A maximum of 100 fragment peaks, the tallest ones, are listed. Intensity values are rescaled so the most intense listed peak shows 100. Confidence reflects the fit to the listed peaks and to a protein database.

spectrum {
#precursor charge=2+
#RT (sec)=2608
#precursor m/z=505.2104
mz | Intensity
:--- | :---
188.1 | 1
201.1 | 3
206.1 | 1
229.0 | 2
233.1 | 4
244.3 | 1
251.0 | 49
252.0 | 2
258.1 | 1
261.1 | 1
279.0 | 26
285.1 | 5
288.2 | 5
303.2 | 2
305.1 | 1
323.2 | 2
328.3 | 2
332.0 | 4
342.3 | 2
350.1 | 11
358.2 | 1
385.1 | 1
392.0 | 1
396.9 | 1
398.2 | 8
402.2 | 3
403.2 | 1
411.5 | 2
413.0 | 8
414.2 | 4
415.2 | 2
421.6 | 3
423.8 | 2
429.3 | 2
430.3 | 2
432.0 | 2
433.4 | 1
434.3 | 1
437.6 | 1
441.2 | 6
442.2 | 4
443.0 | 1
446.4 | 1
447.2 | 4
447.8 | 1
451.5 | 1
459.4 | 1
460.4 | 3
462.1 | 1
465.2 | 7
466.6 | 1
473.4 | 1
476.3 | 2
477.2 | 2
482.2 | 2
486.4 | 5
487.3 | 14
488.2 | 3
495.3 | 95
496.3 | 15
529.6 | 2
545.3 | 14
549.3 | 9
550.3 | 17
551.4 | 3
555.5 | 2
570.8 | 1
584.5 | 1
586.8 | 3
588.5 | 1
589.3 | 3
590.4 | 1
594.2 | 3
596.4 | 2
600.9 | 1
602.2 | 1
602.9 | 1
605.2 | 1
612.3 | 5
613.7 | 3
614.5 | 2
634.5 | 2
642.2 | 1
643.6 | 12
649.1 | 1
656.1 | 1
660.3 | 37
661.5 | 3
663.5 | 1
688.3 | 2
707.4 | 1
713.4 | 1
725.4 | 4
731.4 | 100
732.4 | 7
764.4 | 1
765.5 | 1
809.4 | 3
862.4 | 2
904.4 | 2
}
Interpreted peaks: y2 = 285.1; y3 = 398.2; y4 = 545.3; y5 = 660.3; y6 = 731.4; b2 = 279.0; b3 = 350.1; b4 = 465.2; b5 = 612.3; b6 = 725.4; b7 = 862.4; b4-H2O = 447.2; b5-H2O = 594.2; a2 = 251.0; y5 iso1 = 661.5; y6 iso1 = 732.4
Potential peptides:
* DYADFLHE [strong, 90%]
Modified residues: none; Molecular formula: C46H60N10O16; Monoisotopic mass: 1008.4189 Da; Precursor error: -12.5 ppm; Matched intensity: 47%; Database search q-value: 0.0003; Residues the ladder does not order: D1-Y2

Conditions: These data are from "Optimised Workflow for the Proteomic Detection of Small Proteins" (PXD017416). The biological source of the sample is Bacillus subtilis subsp. subtilis str. 168. Sample details: strain: 168 trp+; material: cells (intracellular proteins); extract: Arg-C digest; method: LTQ Orbitrap Elite, CID. Fragmented by CID. The fragment scans are low resolution (about ±0.5 m/z).